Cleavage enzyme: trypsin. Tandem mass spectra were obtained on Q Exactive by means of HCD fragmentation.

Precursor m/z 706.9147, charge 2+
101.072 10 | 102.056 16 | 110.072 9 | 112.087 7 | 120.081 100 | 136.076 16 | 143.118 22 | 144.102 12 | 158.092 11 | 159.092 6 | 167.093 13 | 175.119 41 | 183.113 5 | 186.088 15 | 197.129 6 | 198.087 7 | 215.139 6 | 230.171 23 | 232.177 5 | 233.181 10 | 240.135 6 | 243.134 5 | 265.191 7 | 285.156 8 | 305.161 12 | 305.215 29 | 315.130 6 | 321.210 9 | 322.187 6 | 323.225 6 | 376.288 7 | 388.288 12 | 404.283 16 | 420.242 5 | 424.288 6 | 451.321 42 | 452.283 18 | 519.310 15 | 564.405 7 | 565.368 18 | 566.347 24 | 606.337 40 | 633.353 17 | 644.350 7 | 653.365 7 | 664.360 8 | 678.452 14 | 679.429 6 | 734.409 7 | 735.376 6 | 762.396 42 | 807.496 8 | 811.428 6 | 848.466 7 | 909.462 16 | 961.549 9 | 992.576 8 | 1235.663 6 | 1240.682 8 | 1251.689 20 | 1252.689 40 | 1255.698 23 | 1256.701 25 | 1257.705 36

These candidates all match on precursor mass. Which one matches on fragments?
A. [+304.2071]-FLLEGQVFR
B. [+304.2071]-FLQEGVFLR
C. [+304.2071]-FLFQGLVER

Option: A; peptide: [+304.2071]-FLLEGQVFR.

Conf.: 0.99
Assignments:
175.12  y1
322.19  y2
606.34  y5
735.38  y6
848.47  y7
961.55  y8
452.28  b1
565.37  b2
678.45  b3
807.50  b4
992.58  b6
158.09  y1-NH3
305.16  y2-NH3
424.29  a1
285.16  int GQV
315.13  int EGQ
101.07  immonium Q
102.06  immonium E
112.09  immonium R-NH3
120.08  immonium F
305.22  intact tag